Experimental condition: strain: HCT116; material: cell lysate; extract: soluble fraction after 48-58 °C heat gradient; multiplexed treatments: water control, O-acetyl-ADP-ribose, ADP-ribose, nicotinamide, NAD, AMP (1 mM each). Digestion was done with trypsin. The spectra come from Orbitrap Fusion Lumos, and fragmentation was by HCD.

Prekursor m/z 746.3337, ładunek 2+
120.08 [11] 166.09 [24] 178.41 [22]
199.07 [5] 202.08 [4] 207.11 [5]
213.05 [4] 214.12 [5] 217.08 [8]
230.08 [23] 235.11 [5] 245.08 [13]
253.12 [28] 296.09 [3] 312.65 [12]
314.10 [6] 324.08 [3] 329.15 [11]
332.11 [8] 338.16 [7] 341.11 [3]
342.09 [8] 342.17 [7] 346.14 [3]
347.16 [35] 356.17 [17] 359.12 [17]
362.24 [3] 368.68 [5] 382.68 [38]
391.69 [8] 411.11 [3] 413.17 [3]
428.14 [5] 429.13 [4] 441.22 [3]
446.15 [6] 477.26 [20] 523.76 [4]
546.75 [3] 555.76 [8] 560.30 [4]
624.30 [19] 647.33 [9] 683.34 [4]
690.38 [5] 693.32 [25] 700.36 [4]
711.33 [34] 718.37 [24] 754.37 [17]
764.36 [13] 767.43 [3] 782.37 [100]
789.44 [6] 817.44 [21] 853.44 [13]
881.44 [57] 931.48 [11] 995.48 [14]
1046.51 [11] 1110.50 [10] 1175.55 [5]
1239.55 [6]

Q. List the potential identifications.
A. [+304.2071]-GDM[+15.9949]SAVNDESF
Certainty: 99%

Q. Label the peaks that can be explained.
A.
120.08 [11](imm(F)) 166.09 [24](y_1) 178.41 [22](n/a)
199.07 [5](ES-H2O internal) 202.08 [4](ND-CO internal) 207.11 [5](n/a)
213.05 [4](n/a) 214.12 [5](VN internal) 217.08 [8](ES internal)
230.08 [23](ND internal) 235.11 [5](y_2-H2O) 245.08 [13](DE internal)
253.12 [28](y_2) 296.09 [3](n/a) 312.65 [12](n/a)
314.10 [6](DES-H2O internal) 324.08 [3](n/a) 329.15 [11](VND internal)
332.11 [8](DES internal) 338.16 [7](n/a) 341.11 [3](NDE-H2O internal)
342.09 [8](n/a) 342.17 [7](n/a) 346.14 [3](n/a)
347.16 [35](n/a) 356.17 [17](n/a) 359.12 [17](NDE internal)
362.24 [3](b_1) 368.68 [5](n/a) 382.68 [38](n/a)
391.69 [8](n/a) 411.11 [3](n/a) 413.17 [3](n/a)
428.14 [5](n/a) 429.13 [4](n/a) 441.22 [3](n/a)
446.15 [6](NDES internal) 477.26 [20](b_2) 523.76 [4](n/a)
546.75 [3](n/a) 555.76 [8](n/a) 560.30 [4](b_3-CH4SO)
624.30 [19](b_3) 647.33 [9](b_4-CH4SO) 683.34 [4](a_4)
690.38 [5](n/a) 693.32 [25](b_4-H2O) 700.36 [4](n/a)
711.33 [34](b_4) 718.37 [24](b_5-CH4SO) 754.37 [17](a_5)
764.36 [13](b_5-H2O) 767.43 [3](n/a) 782.37 [100](b_5)
789.44 [6](n/a) 817.44 [21](b_6-CH4SO) 853.44 [13](a_6)
881.44 [57](b_6) 931.48 [11](b_7-CH4SO) 995.48 [14](b_7)
1046.51 [11](b_8-CH4SO) 1110.50 [10](b_8) 1175.55 [5](b_9-CH4SO)
1239.55 [6](b_9)

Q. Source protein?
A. RING1 and YY1-binding protein (RYBP, Q8N488), residues 218 to 228.

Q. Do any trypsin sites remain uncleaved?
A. The peptide contains none.

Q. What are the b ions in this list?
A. b1, b2, b3, b4, b5, b6, b7, b8 and b9.